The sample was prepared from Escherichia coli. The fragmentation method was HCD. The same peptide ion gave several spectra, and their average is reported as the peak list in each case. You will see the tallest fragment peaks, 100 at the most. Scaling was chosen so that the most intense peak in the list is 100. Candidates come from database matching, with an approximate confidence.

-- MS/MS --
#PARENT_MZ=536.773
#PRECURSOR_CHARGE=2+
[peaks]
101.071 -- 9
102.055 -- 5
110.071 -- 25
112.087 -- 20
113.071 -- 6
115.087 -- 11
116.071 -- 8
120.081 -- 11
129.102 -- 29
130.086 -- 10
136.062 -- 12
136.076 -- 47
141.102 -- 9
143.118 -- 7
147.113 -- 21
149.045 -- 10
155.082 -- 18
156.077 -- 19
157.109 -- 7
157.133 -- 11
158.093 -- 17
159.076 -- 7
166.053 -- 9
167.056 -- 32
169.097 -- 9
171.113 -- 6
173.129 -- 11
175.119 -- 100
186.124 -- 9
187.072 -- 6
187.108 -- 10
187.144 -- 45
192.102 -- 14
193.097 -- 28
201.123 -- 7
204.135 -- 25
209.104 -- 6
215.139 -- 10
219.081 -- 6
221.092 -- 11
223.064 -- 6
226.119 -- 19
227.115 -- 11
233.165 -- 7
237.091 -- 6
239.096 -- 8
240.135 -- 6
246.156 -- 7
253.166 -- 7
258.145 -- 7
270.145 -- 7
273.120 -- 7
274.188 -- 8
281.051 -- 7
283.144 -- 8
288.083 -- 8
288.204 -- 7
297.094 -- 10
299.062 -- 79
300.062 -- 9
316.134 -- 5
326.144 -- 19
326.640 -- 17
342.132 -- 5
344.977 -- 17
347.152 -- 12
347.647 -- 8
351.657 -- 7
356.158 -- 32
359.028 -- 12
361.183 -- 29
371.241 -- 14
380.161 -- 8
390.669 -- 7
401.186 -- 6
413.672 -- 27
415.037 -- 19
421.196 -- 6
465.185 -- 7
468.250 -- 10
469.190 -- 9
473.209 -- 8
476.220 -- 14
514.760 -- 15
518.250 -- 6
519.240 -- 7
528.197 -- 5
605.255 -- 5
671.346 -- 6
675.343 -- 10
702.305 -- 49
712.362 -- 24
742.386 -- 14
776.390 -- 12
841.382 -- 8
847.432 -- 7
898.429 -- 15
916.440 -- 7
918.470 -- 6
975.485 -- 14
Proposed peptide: PGAATGSGGEIR
Assignment confidence: 0.99
Mods: none
Formula: C43H73N15O17
Share of listed intensity explained: 18%
Protein match: Phosphoribosylformylglycinamidine synthase (purL, P15254)
Residues: 306-317
Taxon: Escherichia coli
Residues whose order the peaks leave open: G6-E10
Assigned peaks:
  102.055 immonium E
  112.087 immonium R-NH3
  155.082 b_2
  157.109 y_1-H2O
  158.093 y_1-NH3
  175.119 y_1
  226.119 b_3
  288.204 y_2
  675.343 y_7
  776.390 y_8
  847.432 y_9
  898.429 b_11
  918.470 y_10
  975.485 y_11